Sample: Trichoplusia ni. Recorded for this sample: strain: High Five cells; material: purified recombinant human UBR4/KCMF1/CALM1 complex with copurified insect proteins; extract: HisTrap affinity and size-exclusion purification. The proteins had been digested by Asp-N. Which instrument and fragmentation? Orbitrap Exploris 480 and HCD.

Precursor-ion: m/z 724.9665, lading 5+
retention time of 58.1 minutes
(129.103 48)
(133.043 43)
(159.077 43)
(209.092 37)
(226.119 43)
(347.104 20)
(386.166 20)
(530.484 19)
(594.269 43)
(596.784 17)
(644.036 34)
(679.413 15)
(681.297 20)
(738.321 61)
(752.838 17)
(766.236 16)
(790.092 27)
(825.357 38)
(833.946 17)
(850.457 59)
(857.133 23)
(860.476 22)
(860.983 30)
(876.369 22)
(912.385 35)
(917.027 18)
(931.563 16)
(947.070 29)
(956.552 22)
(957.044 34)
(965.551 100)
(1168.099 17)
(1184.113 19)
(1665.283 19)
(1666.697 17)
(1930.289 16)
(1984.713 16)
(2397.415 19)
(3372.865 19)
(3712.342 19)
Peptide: DAC(cam)EAQPTIIKKLGKRPSAAGSSLSAASSGSSMSRN (low)
Observed mass: 3619.796 Da
Assigned peaks:
* 738.321 = y7+
* 159.077 = a2+
* 133.043 = C(cam) immonium
* 594.269 = y5+
* 825.357 = y8+
* 912.385 = y9+
* 347.104 = b3+
* 681.297 = y6+
* 1184.113 = b23++